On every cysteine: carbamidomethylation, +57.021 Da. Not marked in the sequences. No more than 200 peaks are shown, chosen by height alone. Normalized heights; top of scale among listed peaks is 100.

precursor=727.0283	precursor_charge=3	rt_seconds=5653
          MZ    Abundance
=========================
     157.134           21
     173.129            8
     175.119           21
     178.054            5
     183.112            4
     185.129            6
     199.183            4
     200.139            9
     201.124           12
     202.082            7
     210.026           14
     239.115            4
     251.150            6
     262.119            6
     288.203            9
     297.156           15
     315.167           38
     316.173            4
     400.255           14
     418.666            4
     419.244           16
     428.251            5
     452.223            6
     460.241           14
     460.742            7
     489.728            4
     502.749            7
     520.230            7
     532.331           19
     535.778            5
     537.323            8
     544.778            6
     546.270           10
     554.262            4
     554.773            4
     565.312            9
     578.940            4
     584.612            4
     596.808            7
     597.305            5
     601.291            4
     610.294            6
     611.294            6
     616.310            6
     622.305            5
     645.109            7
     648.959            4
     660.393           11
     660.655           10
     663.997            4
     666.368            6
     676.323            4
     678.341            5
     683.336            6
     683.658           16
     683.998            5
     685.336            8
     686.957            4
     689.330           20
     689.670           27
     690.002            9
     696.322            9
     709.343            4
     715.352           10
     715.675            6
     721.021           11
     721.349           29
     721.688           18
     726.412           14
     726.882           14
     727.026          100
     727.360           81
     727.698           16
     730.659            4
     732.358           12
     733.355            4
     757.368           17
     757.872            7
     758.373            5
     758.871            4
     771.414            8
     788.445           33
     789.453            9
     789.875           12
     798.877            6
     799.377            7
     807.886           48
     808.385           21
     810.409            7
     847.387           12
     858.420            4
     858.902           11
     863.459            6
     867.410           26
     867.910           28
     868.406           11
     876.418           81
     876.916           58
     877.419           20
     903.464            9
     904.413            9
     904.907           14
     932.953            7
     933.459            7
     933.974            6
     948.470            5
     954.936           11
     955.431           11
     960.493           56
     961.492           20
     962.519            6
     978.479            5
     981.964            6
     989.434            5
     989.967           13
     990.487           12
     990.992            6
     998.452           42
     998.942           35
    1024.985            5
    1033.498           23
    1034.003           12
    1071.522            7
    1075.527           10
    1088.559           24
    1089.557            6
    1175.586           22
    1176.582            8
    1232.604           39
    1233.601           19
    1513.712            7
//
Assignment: ISNIHTSGHGSQGDQQLMLR
Assignment confidence: secure
Formula: C89H147N31O31S; Monoisotopic mass: 2178.0600 Da; Precursor error: +1.4 ppm; Explained intensity: 71%; Source protein: Ribonuclease J 1 (rnj1, Q99V09); Order not shown by the fragments: S7-G8
Interpreted peaks: 173.129 [a_2]; 175.119 [y_1]; 183.112 [b_2-H2O]; 201.124 [b_2]; 202.082 [internal SN]; 239.115 [internal HT]; 251.150 [internal IH]; 288.203 [y_2]; 297.156 [b_3-H2O]; 315.167 [b_3]; 316.173 [b_3 13C]; 400.255 [a_4]; 419.244 [y_3]; 428.251 [b_4]; 452.223 [internal SNIH]; 502.749 [b_10++]; 532.331 [y_4]; 535.778 [y_9-H2O++]; 544.778 [y_9++]; 546.270 [b_11++]; 565.312 [b_5]; 601.291 [b_12-H2O++]; 610.294 [b_12++]; 622.305 [y_17+++]; 660.393 [y_5]; 676.323 [y_12-H2O++]; 685.336 [y_12++]; 689.330 [y_19+++]; 689.670 [y_19+++ 13C]; 690.002 [y_19+++ 13C2]; 696.322 [b_14++]; 721.021 [precursor-H2O+++]; 721.349 [precursor-NH3+++]; 721.688 [precursor-NH3+++ 13C]; 727.026 [precursor+++]; 727.360 [precursor+++ 13C]; 727.698 [precursor+++ 13C2]; 757.368 [y_14++]; 757.872 [y_14++ 13C]; 758.373 [y_14++ 13C2]; 758.871 [y_14++ 13C3]; 771.414 [y_6-NH3]; 788.445 [y_6]; 789.453 [y_6 13C]; 798.877 [y_15-H2O++]; 799.377 [y_15-NH3++]; 807.886 [y_15++]; 808.385 [y_15++ 13C]; 810.409 [b_8]; 867.410 [y_16-H2O++]; 867.910 [y_16-H2O++ 13C]; 868.406 [y_16-H2O++ 13C2]; 876.418 [y_16++]; 876.916 [y_16++ 13C]; 877.419 [y_16++ 13C2]; 903.464 [y_7]; 932.953 [y_17++]; 933.459 [y_17++ 13C]; 960.493 [y_8]; 961.492 [y_8 13C]; 989.967 [y_18++]; 1024.985 [y_19-NH3++]; 1033.498 [y_19++]; 1034.003 [y_19++ 13C]; 1071.522 [y_9-NH3]; 1088.559 [y_9]; 1089.557 [y_9 13C]; 1175.586 [y_10]; 1176.582 [y_10 13C]; 1232.604 [y_11]; 1233.601 [y_11 13C]; 1513.712 [y_14]

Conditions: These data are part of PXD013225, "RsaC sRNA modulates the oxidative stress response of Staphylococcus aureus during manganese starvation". Sample species: Staphylococcus aureus. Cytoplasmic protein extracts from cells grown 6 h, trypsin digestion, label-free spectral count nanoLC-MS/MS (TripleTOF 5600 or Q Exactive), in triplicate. The protein sample was treated with trypsin for digestion.